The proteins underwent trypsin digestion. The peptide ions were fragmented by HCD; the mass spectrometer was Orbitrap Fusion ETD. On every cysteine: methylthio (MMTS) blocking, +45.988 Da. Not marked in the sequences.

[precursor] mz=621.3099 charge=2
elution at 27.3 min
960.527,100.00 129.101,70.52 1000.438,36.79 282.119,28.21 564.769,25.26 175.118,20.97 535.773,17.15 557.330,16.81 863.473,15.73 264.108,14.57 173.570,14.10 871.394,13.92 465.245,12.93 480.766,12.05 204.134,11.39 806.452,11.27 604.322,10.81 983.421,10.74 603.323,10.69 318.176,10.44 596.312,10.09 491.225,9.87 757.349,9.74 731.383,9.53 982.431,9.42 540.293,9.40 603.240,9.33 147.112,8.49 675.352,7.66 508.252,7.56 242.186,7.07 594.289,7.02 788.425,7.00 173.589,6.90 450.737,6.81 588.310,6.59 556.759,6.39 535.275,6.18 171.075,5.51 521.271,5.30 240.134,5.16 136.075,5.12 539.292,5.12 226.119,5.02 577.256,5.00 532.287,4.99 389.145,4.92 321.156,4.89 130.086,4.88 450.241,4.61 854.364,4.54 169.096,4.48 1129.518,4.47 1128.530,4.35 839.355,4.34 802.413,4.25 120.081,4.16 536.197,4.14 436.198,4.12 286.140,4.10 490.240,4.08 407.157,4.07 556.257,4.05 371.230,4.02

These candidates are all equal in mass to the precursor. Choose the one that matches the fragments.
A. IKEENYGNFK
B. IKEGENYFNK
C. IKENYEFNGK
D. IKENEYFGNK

Answer: C
Matched b and y ions by option: 9 for A, 8 for B, 13 for C and 11 for D.

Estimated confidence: near certain, 99%
Annotation: 129.101 y1-H2O; 1000.438 y8; 564.769 y9++; 871.394 y7; 465.245 y4; 204.134 y2; 983.421 y8-NH3; 318.176 y3; 757.349 y6; 982.431 y8-H2O; 147.112 y1; 242.186 b2; 594.289 y5; 136.075 immonium Y; 577.256 y5-NH3; 389.145 ENY-H2O internal; 130.086 y1-NH3; 854.364 y7-NH3; 1128.530 y9; 120.081 immonium F; 536.197 ENYE internal; 436.198 y7++; 407.157 ENY internal; 556.257 y9-NH3++; 371.230 b3